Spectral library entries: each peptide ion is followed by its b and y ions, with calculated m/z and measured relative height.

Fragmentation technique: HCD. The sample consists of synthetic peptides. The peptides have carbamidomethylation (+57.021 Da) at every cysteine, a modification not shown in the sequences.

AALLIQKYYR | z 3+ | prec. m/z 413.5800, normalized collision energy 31
	143.081:25.00% "b2"
	175.119:14.00% "y1"
	256.166:8.00% "b3"
	338.182:13.00% "y2"
	379.203:10.00% "y5²⁺"
	435.745:29.00% "y6²⁺"
	492.287:34.01% "y7²⁺"
	501.246:39.99% "y3"
	548.829:18.01% "y8²⁺"
	584.348:9.00% "y9²⁺"
	629.341:66.02% "y4"
	757.399:100.00% "y5"
	870.483:71.00% "y6"
	983.567:22.00% "y7"

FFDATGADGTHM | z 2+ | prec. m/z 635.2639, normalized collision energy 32
	287.117:56.98% "y2"
	295.144:30.00% "b2"
	388.165:11.00% "y3"
	410.171:58.98% "b3"
	445.186:30.00% "y4"
	560.213:18.01% "y5"
	631.250:13.00% "y6"
	688.272:58.98% "y7"
	789.320:49.00% "y8"
	860.357:39.99% "y9"
	975.384:100.00% "y10"
	1122.452:16.00% "y11"

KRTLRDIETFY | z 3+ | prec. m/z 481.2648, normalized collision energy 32
	182.081:100.00% "y1"
	285.203:2.00% "b2"
	328.222:2.00% "b5²⁺"
	329.150:9.00% "y2"
	385.735:29.00% "b6²⁺"
	442.277:4.00% "b7²⁺"
	506.799:52.00% "b8²⁺"
	557.322:68.99% "b9²⁺"
	630.857:52.98% "b10²⁺"

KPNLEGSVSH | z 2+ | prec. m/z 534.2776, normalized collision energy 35
	156.077:100.00% "y1"
	226.155:4.00% "b2"
	243.109:22.00% "y2"
	342.177:1.00% "y3"
	429.209:2.00% "y4"
	470.230:5.00% "y9²⁺"
	486.231:5.00% "y5"
	582.325:1.00% "b5"
	615.273:4.00% "y6"
	726.378:3.00% "b7"
	728.357:4.00% "y7"
	825.446:4.00% "b8"
	842.400:4.00% "y8"
	912.479:5.00% "b9"
	939.453:7.00% "y9"

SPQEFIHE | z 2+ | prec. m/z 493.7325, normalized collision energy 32
	148.060:6.00% "y1"
	185.092:28.00% "b2"
	273.140:3.00% "y4²⁺"
	285.119:100.00% "y2"
	313.151:7.00% "b3"
	398.203:20.00% "y3"
	442.193:13.00% "b4"
	450.217:64.01% "y7²⁺"
	545.272:16.00% "y4"
	589.262:8.00% "b5"
	674.314:28.00% "y5"
	802.373:25.00% "y6"
	899.426:5.00% "y7"

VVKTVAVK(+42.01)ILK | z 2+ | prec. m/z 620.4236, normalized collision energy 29
	147.113:6.00% "y1"
	199.144:12.00% "b2"
	260.197:6.00% "y2"
	327.239:6.00% "b3"
	373.281:3.00% "y3"
	428.287:11.00% "b4"
	434.287:3.00% "b8²⁺"
	521.355:100.00% "y9²⁺"
	527.355:3.00% "b5"
	543.386:7.00% "y4"
	570.889:13.00% "y10²⁺"
	598.392:3.00% "b6"
	642.455:8.00% "y5"
	697.461:2.00% "b7"
	713.492:27.00% "y6"
	812.560:32.01% "y7"
	867.566:3.00% "b8"
	913.608:74.02% "y8"
	980.650:4.00% "b9"
	1041.703:31.01% "y9"
	1093.734:3.00% "b10"

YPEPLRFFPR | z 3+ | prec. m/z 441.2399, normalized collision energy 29
	175.119:2.00% "y1"
	261.123:2.00% "b2"
	272.172:2.00% "y2"
	361.708:1.00% "y5²⁺"
	419.240:1.00% "y3"
	466.777:70.02% "y7²⁺"
	531.298:24.00% "y8²⁺"
	566.309:2.00% "y4"
	579.825:100.00% "y9²⁺"

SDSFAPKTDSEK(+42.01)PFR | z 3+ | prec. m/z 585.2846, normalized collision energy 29
	175.119:4.00% "y1"
	203.066:32.01% "b2"
	210.124:6.00% "y3²⁺"
	290.098:11.00% "b3"
	295.176:2.00% "y4²⁺"
	322.187:2.00% "y2"
	419.240:37.01% "y3"
	437.167:2.00% "b4"
	508.204:3.00% "b5"
	575.299:15.00% "y9²⁺"
	589.346:13.00% "y4"
	623.825:100.00% "y10²⁺"
	659.344:60.99% "y11²⁺"
	718.388:5.00% "y5"
	732.878:23.00% "y12²⁺"
	776.394:64.01% "y13²⁺"
	805.420:11.00% "y6"
	833.907:8.00% "y14²⁺"
	834.399:4.00% "b8"
	920.447:8.00% "y7"
	949.426:2.00% "b9"
	1021.495:27.00% "y8"
	1149.590:5.00% "y9"
	1246.643:6.00% "y10"

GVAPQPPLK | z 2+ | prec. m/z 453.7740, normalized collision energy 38
	147.113:8.00% "y1"
	157.097:30.00% "b2"
	228.134:3.00% "b3"
	260.197:3.00% "y2"
	340.211:9.00% "y6²⁺"
	357.250:21.00% "y3"
	454.302:100.00% "y4"
	582.361:2.00% "y5"
	679.414:8.00% "y6"
	750.451:6.00% "y7"

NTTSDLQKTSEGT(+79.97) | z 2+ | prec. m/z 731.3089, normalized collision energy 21
	216.098:93.02% "b2"
	257.053:83.98% "y2"
	317.146:14.00% "b3"
	386.096:35.01% "y3"
	473.128:52.00% "y4"
	519.205:22.00% "b5"
	574.176:36.01% "y5"
	623.764:40.99% "y11²⁺"
	631.797:41.99% "b12²⁺"
	632.289:50.98% "b6"
	674.287:46.00% "y12²⁺"
	702.271:96.00% "y6"
	830.329:43.99% "y7"
	888.442:26.00% "b8"
	943.413:60.01% "y8"
	989.490:43.99% "b9"
	1058.440:56.98% "y9"
	1076.522:34.01% "b10"
	1145.472:100.00% "y10"
	1205.564:75.00% "b11"
	1246.520:93.02% "y11"

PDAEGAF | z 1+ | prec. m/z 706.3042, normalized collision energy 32
	166.086:16.00% "y1"
	213.087:77.98% "b2"
	284.124:100.00% "b3"
	413.167:52.98% "b4"
	470.188:21.00% "b5"
	541.225:26.00% "b6"

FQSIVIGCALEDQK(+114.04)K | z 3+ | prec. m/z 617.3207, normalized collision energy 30
	147.113:15.00% "y1"
	276.134:64.01% "b2"
	363.166:15.00% "b3"
	389.251:15.00% "y2"
	437.735:9.00% "y6²⁺"
	473.254:3.00% "y7²⁺"
	476.250:6.00% "b4"
	517.309:18.01% "y3"
	553.269:10.00% "y8²⁺"
	575.319:20.00% "b5"
	581.780:28.00% "y9²⁺"
	632.336:54.98% "y4"
	638.322:40.99% "y10²⁺"
	687.856:30.00% "y11²⁺"
	761.379:100.00% "y5"
	787.914:22.00% "y13²⁺"
	874.463:60.99% "y6"
	905.455:4.00% "b8"
	945.500:37.01% "y7"
	976.492:7.00% "b9"
	1105.531:18.99% "y8"
	1162.552:75.98% "y9"
	1275.636:22.00% "y10"
	1374.705:6.00% "y11"